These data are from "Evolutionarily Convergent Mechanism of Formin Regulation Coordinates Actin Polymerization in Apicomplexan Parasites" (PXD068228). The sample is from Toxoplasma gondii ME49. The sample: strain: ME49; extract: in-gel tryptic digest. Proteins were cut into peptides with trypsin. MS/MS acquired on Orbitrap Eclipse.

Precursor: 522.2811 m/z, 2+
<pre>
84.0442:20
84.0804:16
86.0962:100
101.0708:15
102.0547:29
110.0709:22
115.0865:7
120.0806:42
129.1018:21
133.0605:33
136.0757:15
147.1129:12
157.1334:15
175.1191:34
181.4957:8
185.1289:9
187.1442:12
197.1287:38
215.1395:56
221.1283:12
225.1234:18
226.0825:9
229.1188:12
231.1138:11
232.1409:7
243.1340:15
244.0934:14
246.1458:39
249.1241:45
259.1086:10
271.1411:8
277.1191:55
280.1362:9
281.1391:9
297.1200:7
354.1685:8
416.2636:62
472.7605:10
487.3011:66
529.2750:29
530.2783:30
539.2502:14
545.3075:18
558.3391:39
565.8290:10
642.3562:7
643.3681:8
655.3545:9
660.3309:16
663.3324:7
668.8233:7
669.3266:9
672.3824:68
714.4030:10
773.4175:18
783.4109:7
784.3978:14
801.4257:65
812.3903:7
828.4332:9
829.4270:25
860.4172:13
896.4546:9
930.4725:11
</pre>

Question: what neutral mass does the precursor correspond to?
1042.548 Da. Working: subtract the proton mass 1.00728 from the m/z, then multiply by 2.

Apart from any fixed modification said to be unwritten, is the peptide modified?
No.

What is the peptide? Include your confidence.
- ELENAAGALR (90%)

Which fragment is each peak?
175.12 [y1], 416.26 [y4], 487.30 [y5], 558.34 [y6], 672.38 [y7], 801.43 [y8], 243.13 [b2], 655.35 [y7-NH3], 783.41 [y8-H2O], 784.40 [y8-NH3], 225.12 [b2-H2O], 354.17 [b3-H2O], 539.25 [b5-H2O], 102.05 [a1], 215.14 [a2], 157.13 [int AL-CO], 185.13 [int AL], 226.08 [int EN-H2O], 244.09 [int EN], 271.14 [int AAGA], 84.04 [E-H2O immonium], 86.10 [L/I immonium]